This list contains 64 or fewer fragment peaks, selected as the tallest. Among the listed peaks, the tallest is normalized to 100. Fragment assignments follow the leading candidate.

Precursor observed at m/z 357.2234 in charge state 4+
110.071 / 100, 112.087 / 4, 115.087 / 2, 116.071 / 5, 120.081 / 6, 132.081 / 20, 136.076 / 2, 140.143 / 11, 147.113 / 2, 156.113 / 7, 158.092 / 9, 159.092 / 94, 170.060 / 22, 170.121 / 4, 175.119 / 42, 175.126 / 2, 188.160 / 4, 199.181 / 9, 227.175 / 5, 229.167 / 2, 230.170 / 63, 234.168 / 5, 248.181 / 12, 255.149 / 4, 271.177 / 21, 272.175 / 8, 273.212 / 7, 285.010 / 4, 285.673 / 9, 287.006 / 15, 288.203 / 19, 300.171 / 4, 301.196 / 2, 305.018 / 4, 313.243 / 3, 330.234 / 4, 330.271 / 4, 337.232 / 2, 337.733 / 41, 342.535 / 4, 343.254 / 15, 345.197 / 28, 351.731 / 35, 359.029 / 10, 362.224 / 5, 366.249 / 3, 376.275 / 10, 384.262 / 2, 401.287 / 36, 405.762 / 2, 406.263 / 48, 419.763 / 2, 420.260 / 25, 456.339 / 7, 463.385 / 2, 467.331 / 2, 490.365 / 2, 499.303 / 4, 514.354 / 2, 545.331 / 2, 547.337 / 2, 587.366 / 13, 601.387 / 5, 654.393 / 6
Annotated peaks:
175.12: y1 +R
288.20: y2 +L
401.29: y3 +L
587.37: y4 +W
345.20: b1 +[TMT6plex]-D
351.73: b2^2+ +K[TMT6plex]
420.26: b3^2+ +H
342.54: b4^3+ +W
158.09: y1-NH3
271.18: y2-NH3
384.26: y3-NH3
285.67: y4-NH3^2+
199.18: internal-LL-CO
227.18: internal-LL
272.18: internal-WL-CO
300.17: internal-WL
110.07: imm H
112.09: imm R-NH3
159.09: imm W
230.17: tag ion
Ranked matches:
1. [TMT6plex]-DK[TMT6plex]HWLLR, fair
2. [TMT6plex]-DK[TMT6plex]HWLIR, speculative
These differ only by I and L, which have the same mass.
Measured neutral mass: 1424.864 Da

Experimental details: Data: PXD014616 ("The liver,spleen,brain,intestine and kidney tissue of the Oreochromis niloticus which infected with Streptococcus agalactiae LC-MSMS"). The biological material was derived from Oreochromis niloticus niloticus. The sample: fraction: 10. The enzyme used for digestion was trypsin. The fragmentation method was HCD, and the measurements were made on Q Exactive.